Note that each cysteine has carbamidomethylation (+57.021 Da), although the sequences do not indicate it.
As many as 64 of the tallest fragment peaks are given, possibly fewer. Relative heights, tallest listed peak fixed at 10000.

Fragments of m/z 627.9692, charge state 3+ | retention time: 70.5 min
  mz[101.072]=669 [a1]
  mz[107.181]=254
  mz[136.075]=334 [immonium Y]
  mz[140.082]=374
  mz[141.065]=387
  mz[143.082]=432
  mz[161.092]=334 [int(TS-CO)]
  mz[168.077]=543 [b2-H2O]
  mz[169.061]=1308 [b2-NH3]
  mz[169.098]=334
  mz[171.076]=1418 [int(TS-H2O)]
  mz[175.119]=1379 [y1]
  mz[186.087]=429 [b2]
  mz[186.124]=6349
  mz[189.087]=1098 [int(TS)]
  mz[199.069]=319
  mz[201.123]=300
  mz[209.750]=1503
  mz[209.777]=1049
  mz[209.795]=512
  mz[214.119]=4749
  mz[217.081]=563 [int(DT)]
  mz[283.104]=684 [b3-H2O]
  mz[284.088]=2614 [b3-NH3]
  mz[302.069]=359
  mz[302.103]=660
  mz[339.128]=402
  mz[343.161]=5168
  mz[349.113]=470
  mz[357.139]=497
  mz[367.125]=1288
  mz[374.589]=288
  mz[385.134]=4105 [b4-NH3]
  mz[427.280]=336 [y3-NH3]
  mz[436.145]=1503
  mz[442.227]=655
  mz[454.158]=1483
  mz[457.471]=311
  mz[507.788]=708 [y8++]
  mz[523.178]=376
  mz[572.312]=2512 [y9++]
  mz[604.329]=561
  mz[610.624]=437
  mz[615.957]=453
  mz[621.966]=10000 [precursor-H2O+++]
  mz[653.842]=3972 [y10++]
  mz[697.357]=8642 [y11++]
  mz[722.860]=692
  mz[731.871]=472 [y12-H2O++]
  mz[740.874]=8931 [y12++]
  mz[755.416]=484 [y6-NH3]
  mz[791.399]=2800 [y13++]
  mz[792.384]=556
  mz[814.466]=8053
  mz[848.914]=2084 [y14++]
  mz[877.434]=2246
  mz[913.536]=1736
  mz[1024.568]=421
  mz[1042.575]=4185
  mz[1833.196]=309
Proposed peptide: QGDTSSYEEIQEAIRR
Certainty: 0.99
Explained intensity: 53%
Cleavages seen: 8 of 15
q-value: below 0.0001
Organism: Liquorilactobacillus hordei
Measured neutral mass: 1880.886 Da
Likely interfering peptide: NVEVPISQLEK (2+), giving b2 214.119, b3 343.161, b4 442.227, y5 604.329, y7 814.466, y8 913.536, y9 1042.575

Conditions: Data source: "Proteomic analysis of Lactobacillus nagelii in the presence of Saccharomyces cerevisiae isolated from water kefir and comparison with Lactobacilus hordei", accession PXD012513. Conditions of this sample: organism: Liquorilactobacillus hordei; strain: TMW 1.1822; material: whole culture cells; treatment: none (single culture); time: 10 hour; medium: water kefir medium. The peptides result from digestion with trypsin. MS instrument: Q Exactive HF | fragmentation: HCD.